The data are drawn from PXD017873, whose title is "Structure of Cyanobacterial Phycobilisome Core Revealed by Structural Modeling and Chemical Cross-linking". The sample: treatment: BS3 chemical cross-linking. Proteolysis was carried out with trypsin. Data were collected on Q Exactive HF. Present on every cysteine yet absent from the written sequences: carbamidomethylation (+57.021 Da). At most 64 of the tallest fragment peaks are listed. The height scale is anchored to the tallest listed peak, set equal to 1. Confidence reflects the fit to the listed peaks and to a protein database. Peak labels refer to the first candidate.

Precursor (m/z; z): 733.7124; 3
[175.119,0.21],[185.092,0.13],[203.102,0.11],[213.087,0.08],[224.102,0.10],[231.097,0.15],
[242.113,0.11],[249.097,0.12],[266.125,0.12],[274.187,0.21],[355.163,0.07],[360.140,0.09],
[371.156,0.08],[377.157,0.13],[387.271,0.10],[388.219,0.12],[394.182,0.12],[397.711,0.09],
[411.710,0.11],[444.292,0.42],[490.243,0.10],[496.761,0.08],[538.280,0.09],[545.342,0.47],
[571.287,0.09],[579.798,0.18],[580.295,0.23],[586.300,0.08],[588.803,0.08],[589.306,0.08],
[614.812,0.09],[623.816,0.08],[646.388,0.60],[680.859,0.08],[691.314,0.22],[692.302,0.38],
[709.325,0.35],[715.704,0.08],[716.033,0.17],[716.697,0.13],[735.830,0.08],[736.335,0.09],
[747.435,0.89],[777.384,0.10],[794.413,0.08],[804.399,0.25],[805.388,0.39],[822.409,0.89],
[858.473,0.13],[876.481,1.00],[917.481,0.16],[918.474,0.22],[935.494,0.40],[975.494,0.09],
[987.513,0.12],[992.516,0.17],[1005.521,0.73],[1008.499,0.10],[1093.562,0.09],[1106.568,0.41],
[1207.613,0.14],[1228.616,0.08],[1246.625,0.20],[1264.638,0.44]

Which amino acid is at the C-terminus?
Arginine (R)

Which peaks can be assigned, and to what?
y8 at 876.48 | y7 at 747.44 | b7 at 822.41 | y9 at 1005.52 | y6 at 646.39 | y5 at 545.34 | y12 at 1264.64 | y4 at 444.29 | y10 at 1106.57 | b8 at 935.49 | b7-NH3 at 805.39 | b6-NH3 at 692.30 | b6 at 709.33 | b7-H2O at 804.40 | b8-NH3 at 918.47 | b6-H2O at 691.31 | y2 at 274.19 | y1 at 175.12 | y12-H2O at 1246.63 | b9 at 992.52 | b8-H2O at 917.48 | int TE at 231.10 | y11 at 1207.61 | int TT-H2O at 185.09 | y8-H2O at 858.47 | b3-NH3 at 377.16 | y9-H2O at 987.51 | b2-NH3 at 249.10 | b2 at 266.13 | b3 at 394.18 | b7 2+ at 411.71 | int TT at 203.10 | y3 at 387.27 | b4-NH3 at 490.24 | int TEE at 360.14 | b10-H2O 2+ at 538.28 | b10 at 1093.56 | b9-NH3 at 975.49 | b11-H2O 2+ M+1 at 589.31 | y12-H2O 2+ at 623.82 | b9 2+ at 496.76 | b11-H2O 2+ at 588.80 | y15-H2O 2+ at 794.41 | int TE-H2O at 213.09 | b6 2+ at 355.16

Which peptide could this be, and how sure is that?
QHQLSDIIGTTEETTTGIVR, probability 0.99

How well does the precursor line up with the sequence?
Calculated m/z: 733.7132; error: -1.1 ppm.

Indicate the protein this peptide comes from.
Adenosylhomocysteinase (ahcY, P74008), residues 145 to 164.

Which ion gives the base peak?
Identity of m/z 876.481: y8 - the last 8 residues (ETTTGIVR), charge 1+.

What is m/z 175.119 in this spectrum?
Peak m/z 175.119 -> y1: the last residue (R), charge 1+.